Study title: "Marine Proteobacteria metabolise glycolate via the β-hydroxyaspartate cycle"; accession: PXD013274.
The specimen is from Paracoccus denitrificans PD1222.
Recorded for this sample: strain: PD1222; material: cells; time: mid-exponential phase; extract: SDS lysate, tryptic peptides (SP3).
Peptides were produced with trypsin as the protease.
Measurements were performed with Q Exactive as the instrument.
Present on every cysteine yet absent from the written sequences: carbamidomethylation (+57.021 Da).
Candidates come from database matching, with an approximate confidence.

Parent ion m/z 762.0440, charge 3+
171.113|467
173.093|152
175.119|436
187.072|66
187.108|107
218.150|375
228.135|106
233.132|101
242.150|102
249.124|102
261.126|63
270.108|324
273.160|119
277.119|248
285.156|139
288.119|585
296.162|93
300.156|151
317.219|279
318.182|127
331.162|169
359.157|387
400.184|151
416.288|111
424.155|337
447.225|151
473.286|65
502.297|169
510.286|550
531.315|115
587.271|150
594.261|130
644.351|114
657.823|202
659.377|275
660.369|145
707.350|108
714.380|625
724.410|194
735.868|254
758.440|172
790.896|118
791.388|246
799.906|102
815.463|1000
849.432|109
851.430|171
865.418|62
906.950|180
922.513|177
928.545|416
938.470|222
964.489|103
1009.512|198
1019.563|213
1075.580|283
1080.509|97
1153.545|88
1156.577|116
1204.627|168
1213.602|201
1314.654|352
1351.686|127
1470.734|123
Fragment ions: 173.09 b2+ | 175.12 y1+ | 187.07 int DA | 228.14 int VQ | 270.11 b3-H2O+ | 285.16 int VQG | 288.12 b3+ | 300.16 y5-H2O++ | 331.16 a4+ | 359.16 b4+ | 400.18 int DVQG | 502.30 y4+ | 587.27 b6+ | 657.82 y12++ | 707.35 y13++ | 714.38 y6+ | 735.87 y14++ | 790.90 y15-H2O++ | 791.39 y15-NH3++ | 799.91 y15++ | 849.43 y16++ | 851.43 y7+ | 906.95 y17++ | 938.47 y8+ | 1009.51 y9+ | 1156.58 y10+ | 1213.60 y11+ | 1314.65 y12+ | 1470.73 y14+
Peptide call: ATDALDVQGVTGFASHPDVLDR
Estimated probability: 99%
Molecular formula: C98H154N28O35
Calculated mass: 2283.1131 Da
Matched intensity: 46%
Measured neutral mass: 2283.110 Da
Residues the ladder does not order: A1-T2, P17-D18, V19-D21
Probably mixed in: AVFEM(+15.99)LGVQDVVAK (2+), giving 171.11 b2+ | 218.15 y2+ | 317.22 y3+ | 318.18 b3+ | 416.29 y4+ | 447.23 b4+ | 531.32 y5+ | 594.26 b5+ | 659.38 y6+ | 758.44 y7+ | 815.46 y8+ | 928.55 y9+ | 1075.58 y10+ | 1204.63 y11+ | 1351.69 y12+